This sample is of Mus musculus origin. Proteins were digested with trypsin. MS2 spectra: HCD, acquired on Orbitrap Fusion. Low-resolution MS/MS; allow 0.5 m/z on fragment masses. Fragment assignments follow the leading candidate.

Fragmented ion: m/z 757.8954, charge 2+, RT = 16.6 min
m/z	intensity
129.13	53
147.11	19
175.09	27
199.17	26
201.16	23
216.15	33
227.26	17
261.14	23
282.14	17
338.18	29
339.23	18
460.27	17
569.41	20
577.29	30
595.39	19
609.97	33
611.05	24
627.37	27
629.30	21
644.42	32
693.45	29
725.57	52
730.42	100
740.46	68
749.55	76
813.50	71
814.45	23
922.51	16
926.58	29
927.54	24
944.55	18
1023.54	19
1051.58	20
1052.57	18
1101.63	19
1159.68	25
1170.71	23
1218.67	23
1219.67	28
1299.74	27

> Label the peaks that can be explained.
y1 = 175.09, b2-NH3 = 199.17, b2 = 216.15, b4 = 460.27, y5 = 629.30, y7 = 813.50, y7 iso1 = 814.45, y8 = 926.58, y10 = 1170.71, y11 = 1299.74

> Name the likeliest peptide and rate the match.
SQEDEISPVNKIR, probability 99%

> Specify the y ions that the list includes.
y1, y5, y7, y8, y10 and y11.

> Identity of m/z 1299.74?
m/z 1299.74 is y11: the last 11 residues (EDEISPVNKIR), charge 1+.

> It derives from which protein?
Telomere-associated protein RIF1 (Rif1, Q6PR54), residues 2138 to 2150.